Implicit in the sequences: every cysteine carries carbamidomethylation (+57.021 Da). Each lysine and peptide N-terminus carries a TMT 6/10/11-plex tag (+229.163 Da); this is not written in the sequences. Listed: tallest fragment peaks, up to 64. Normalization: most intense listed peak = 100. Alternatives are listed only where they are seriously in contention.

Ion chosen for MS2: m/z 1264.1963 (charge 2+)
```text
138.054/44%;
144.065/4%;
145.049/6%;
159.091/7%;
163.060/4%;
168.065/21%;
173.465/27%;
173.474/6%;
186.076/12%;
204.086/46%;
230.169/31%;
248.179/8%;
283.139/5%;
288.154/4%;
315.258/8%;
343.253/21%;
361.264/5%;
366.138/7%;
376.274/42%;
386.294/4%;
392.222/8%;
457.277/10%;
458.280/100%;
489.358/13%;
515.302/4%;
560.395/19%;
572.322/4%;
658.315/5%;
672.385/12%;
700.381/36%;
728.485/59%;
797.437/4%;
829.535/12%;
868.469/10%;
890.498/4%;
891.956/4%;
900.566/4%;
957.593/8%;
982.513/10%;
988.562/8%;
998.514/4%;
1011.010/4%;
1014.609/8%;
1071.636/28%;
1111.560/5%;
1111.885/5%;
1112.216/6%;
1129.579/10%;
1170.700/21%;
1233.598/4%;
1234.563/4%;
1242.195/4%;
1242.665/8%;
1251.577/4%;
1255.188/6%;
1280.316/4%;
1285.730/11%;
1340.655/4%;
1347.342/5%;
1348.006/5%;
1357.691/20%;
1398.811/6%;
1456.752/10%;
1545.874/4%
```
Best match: LN(deam)GGQPANFLDVGGGATPAAIK
Probability: 99%
PTMs: deamidation on N2
Formula: C107[13C]8H185N27[15N]2O34
Monoisotopic mass: 2526.3848 Da
Precursor mass error: -2.7 ppm
Intensity explained: 66%
Bonds covered: 20 of 21
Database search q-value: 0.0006
Protein: Succinate--CoA ligase [ADP-forming] subunit beta, mitochondrial (CTHT_0005390, G0RY46)
Organism: Chaetomium thermophilum
Observed mass: 2526.378 Da
Peaks accounted for: 230.169 cleaved tag | 283.139 GQP internal | 315.258 a1 | 343.253 b1 | 376.274 y1 | 458.280 b2 | 489.358 y2 | 515.302 b3 | 560.395 y3 | 572.322 b4 | 658.315 PANFLD internal | 672.385 a5 | 700.381 b5 | 728.485 y5 | 797.437 b6 | 829.535 y6 | 868.469 b7 | 900.566 y7 | 957.593 y8 | 982.513 b8 | 1014.609 y9 | 1071.636 y10 | 1111.560 b9-H2O | 1129.579 b9 | 1170.700 y11 | 1242.665 b10 | 1255.188 precursor-H2O(2+) | 1285.730 y12 | 1340.655 b11-NH3 | 1357.691 b11 | 1398.811 y13 | 1456.752 b12 | 1545.874 y14

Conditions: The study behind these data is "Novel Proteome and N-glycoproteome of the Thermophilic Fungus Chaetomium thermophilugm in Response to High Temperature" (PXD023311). The sample was sourced from Thermochaetoides thermophila. Sample conditions: strain: CGMCC 3.17990; material: mycelium; medium: CCM medium; time: 3 days growth; temperature: 30, 50 and 55 °C mixed in one TMT set; fraction: 8. The enzyme used for digestion was trypsin. The spectra come from Q Exactive Plus, and fragmentation was by HCD.